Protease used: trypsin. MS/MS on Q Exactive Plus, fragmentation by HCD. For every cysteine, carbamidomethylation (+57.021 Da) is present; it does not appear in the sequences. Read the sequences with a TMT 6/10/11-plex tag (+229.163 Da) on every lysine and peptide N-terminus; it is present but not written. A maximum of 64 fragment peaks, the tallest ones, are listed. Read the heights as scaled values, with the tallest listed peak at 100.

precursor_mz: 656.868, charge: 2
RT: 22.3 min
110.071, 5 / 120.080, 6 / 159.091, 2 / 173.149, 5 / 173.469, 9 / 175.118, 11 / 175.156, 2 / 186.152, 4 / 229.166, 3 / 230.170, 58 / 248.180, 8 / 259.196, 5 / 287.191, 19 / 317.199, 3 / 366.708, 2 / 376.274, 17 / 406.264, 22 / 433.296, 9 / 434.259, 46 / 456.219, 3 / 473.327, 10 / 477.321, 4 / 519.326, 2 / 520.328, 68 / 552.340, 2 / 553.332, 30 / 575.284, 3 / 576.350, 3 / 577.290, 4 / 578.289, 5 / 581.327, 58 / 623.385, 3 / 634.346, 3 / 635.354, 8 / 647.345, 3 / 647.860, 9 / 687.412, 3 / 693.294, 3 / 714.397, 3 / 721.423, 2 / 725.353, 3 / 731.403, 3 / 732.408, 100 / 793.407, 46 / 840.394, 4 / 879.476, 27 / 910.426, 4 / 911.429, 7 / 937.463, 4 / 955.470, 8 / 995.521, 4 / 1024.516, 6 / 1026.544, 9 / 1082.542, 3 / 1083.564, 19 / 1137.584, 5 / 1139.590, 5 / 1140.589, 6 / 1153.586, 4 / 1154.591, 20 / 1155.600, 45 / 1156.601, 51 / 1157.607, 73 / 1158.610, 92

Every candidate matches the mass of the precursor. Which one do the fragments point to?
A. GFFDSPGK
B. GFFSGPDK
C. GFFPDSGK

GFFPDSGK (C).

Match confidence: high, 99%
Peak identities:
- 732.408: y5
- 520.328: y3
- 230.170: whole tag
- 581.327: b3
- 434.259: b2
- 793.407: b5
- 553.332: a3
- 879.476: y6
- 406.264: a2
- 287.191: b1
- 376.274: y1
- 647.860: prec-H2O++
- 1026.544: y7
- 433.296: y2
- 635.354: y4
- 120.080: Imm-F
- 259.196: a1
- 937.463: b7
- 714.397: y5-H2O
- 366.708: y5++